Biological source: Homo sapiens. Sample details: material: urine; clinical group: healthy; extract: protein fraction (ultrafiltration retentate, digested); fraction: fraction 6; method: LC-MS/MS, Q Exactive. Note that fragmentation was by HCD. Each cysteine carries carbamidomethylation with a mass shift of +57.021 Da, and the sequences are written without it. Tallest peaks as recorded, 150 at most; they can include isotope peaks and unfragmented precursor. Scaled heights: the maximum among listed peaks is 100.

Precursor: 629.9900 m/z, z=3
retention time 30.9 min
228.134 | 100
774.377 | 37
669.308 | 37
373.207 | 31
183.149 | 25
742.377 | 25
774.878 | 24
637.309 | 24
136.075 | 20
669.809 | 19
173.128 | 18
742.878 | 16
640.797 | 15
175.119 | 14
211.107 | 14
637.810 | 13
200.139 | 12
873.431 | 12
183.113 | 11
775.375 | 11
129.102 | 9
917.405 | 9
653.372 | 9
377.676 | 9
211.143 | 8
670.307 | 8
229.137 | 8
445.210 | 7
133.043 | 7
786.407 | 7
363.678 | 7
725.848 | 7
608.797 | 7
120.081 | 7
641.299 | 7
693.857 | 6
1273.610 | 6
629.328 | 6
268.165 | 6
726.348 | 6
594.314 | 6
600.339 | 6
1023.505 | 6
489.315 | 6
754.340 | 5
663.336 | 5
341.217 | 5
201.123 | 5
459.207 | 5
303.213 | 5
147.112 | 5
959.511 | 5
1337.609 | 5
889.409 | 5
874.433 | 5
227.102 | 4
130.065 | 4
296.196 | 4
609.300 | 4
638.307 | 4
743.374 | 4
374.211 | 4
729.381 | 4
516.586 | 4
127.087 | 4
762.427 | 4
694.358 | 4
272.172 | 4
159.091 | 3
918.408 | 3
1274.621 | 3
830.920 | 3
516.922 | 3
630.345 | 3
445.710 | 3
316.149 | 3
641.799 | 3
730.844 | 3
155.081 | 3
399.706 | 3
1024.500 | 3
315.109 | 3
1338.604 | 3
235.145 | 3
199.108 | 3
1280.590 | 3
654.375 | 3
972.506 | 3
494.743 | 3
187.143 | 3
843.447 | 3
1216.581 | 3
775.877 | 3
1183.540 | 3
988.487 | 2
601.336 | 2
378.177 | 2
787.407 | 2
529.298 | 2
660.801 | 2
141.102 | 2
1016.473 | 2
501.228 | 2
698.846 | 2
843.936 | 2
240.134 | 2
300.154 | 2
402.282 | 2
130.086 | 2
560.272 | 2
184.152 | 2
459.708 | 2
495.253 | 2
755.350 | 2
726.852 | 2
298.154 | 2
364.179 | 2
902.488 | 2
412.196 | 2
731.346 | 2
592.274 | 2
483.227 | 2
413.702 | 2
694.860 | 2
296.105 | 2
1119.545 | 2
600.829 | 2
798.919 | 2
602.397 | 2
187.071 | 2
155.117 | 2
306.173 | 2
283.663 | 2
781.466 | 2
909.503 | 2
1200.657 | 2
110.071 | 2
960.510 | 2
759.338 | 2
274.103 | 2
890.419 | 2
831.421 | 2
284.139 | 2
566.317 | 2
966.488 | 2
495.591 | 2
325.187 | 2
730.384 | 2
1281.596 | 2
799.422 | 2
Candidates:
1) INIPIGPCGGM[+15.9949]CLSVKR [0.99]
Modifications: oxidation on M11; Formula: C79H138N24O23S3; Calculated mass: 1886.9529 Da; Precursor mass error: -2.5 ppm; Backbone bonds with an ion: 14 of 16; Protein: Frizzled-4 (FZD4, Q9ULV1); Protein positions: 110-126; Order not shown by the fragments: I1-N2, G10-M11
Fragment ions: internal GP-28 at 127.09; Imm-C(cam) at 133.04; internal GP at 155.08; internal LS-28 at 173.13; y1 at 175.12; internal LS-18 at 183.11; internal IP-28 at 183.15; internal IP-28 iso1 at 184.15; a2 at 200.14; internal LS at 201.12; b2-17 at 211.11; internal IP at 211.14; b2 at 228.13; b2 iso1 at 229.14; internal PIG at 268.17; y2 at 303.21; internal GPC at 315.11; internal NIP at 325.19; b3 at 341.22; y6-17^2+ at 373.21; y3 at 402.28; y4 at 489.32; y14^3+ at 516.59; y14^3+ iso1 at 516.92; y10-64^2+ at 560.27; y10^2+ at 592.27; y5 at 602.40; y11-64^2+ at 608.80; y11-64^2+ iso1 at 609.30; y12-64^2+ at 637.31; y12-64^2+ iso1 at 637.81; y12-64^2+ iso2 at 638.31; y11^2+ at 640.80; y11^2+ iso1 at 641.30; y11^2+ iso2 at 641.80; y12-17^2+ at 660.80; y12^2+ at 669.31; y12^2+ iso1 at 669.81; y12^2+ iso2 at 670.31; y13^2+ at 725.85; y13^2+ iso1 at 726.35; y13^2+ iso2 at 726.85; y14-64^2+ at 742.38; y14-64^2+ iso1 at 742.88; y14-64^2+ iso2 at 743.37; y6 at 762.43; y14^2+ at 774.38; y14^2+ iso1 at 774.88; y14^2+ iso2 at 775.38; y14^2+ iso3 at 775.88; y15-64^2+ at 798.92; y15-64^2+ iso1 at 799.42; y15^2+ at 830.92; y15^2+ iso1 at 831.42; y8-64 at 902.49; y9-64 at 959.51; y9-64 iso1 at 960.51; y8 at 966.49; y9 at 1023.51; y9 iso1 at 1024.50; y10-64 at 1119.55; y10 at 1183.54; y12-64 at 1273.61; y12-64 iso1 at 1274.62; y11 at 1280.59; y11 iso1 at 1281.60; y12 at 1337.61; y12 iso1 at 1338.60